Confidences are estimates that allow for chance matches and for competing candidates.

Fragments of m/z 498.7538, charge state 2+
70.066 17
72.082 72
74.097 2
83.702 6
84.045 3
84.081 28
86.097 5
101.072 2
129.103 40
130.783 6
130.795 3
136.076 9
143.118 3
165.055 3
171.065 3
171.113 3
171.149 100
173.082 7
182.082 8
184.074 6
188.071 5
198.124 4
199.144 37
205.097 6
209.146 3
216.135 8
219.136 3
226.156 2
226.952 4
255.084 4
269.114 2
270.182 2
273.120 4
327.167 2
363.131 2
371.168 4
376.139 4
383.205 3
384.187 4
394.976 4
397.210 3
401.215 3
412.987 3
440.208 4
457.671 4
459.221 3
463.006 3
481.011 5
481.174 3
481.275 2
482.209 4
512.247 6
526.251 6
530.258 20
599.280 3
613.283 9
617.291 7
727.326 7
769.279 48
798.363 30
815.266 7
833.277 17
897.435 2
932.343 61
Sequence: VVANSKESY
Match probability: 0.98
Could also be: n/a
Bond coverage: 7 of 8; From protein: Large ribosomal subunit protein eL22 (RPL22, P35268); Organism: Homo sapiens; Measured neutral mass: 995.493 Da; Residues whose order the peaks leave open: K6-E7
What each peak is:
| m/z | ion |
|---|---|
| 72.082 | Imm-V |
| 84.045 | Imm-E-H2O |
| 84.081 | Imm-K-NH3 |
| 136.076 | Imm-Y |
| 143.118 | int(VA-CO) |
| 171.113 | int(VA) |
| 171.149 | a2 |
| 182.082 | y1 |
| 198.124 | int(SK-H2O) |
| 199.144 | b2 |
| 216.135 | int(SK) |
| 269.114 | y2 |
| 270.182 | b3 |
| 273.120 | int(ANS) |
| 401.215 | int(ANSK) |
| 459.221 | int(NSKE) |
| 526.251 | y4 |
| 613.283 | y5 |
| 727.326 | y6 |
| 798.363 | y7 |
| 897.435 | y8 |

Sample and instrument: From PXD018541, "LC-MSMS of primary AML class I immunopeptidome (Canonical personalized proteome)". Sample from Homo sapiens. The study sought tumor-specific antigens for an anti-leukemia vaccine by deep profiling of MHC class I-presented peptides from primary acute myeloid leukemia samples of 19 patients. Immunopeptidomes were searched against personalized canonical proteomes derived from each patient's RNA sequencing. One patient sample was expanded as a xenograft tumor in immunodeficient mice. Conditions of this sample: material: leukemic blasts; clinical group: acute myeloid leukemia; extract: MHC class I peptides. These peptides were analyzed without prior protease digestion. Data were collected on Q Exactive HF.